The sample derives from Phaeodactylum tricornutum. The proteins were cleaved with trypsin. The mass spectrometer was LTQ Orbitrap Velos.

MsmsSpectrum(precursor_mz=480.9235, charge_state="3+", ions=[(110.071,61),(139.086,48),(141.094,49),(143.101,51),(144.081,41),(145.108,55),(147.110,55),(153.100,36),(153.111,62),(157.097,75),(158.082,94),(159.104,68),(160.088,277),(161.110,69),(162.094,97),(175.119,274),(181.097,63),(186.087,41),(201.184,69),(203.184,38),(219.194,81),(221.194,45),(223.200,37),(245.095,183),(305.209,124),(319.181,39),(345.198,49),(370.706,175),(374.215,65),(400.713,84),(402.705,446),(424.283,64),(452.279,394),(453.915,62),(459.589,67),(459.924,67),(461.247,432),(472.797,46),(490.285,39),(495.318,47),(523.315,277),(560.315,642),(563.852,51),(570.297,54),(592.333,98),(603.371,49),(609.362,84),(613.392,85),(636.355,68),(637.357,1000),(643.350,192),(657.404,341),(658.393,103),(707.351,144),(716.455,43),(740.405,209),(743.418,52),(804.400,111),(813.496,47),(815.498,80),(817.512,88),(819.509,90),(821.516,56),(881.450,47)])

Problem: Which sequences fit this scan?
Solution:
#1 (itraq8)-FANPM(ox)VSAQR (prob. 99%)

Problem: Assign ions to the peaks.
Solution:
mz,ion
175.119,y1+
186.087,internal-AN
245.095,internal-PM(ox)
370.706,y7-CH4SO++
374.215,y3+
402.705,y7++
424.283,a1+
452.279,b1+
459.589,parent-CH4SO+++
459.924,parent-CH4SO+++ isotope
461.247,y4+
495.318,a2+
523.315,b2+
560.315,y5+
609.362,a3+
637.357,b3+
643.350,y6-CH4SO+
707.351,y6+
740.405,y7-CH4SO+
804.400,y7+
881.450,b5+

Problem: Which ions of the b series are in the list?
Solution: b1, b2, b3 and b5.